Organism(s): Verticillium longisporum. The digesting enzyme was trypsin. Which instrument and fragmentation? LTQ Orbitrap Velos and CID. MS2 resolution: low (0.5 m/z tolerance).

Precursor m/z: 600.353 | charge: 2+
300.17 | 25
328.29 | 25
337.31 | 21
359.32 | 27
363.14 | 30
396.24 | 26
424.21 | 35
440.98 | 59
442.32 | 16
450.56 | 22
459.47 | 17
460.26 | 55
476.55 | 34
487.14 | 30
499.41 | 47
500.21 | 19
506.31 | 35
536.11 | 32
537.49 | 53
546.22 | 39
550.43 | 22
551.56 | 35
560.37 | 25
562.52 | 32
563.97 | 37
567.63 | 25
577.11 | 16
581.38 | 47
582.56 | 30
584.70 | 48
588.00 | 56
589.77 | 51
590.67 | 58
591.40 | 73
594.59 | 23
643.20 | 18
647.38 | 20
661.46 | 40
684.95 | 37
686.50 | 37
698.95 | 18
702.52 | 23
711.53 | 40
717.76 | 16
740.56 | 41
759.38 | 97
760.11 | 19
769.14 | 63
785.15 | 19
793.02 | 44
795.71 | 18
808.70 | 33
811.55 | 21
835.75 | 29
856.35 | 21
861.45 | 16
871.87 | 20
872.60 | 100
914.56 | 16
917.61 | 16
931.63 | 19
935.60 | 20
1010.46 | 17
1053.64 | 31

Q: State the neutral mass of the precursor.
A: The calculation (m/z − 1.00728) × 2 returns 1198.691 Da.

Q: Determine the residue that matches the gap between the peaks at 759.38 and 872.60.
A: A residue mass of 113.08, that of leucine or isoleucine (L/I), matches the observed gap of 113.22.

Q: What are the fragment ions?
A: 300.17 [a4], 328.29 [b4], 359.32 [y3], 424.21 [b5-NH3], 442.32 [y4-H2O], 460.26 [y4], 591.40 [precursor-H2O++], 702.52 [y6], 740.56 [b8], 759.38 [y7], 872.60 [y8], 1053.64 [b11]

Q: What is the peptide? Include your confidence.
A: GGNVLGLETIVK (prob. 99%)

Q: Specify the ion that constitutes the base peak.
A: The signal at m/z 872.60 corresponds to y8, namely the last 8 residues (LGLETIVK), charge 1+.

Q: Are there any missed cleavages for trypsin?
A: Missed sites: 0.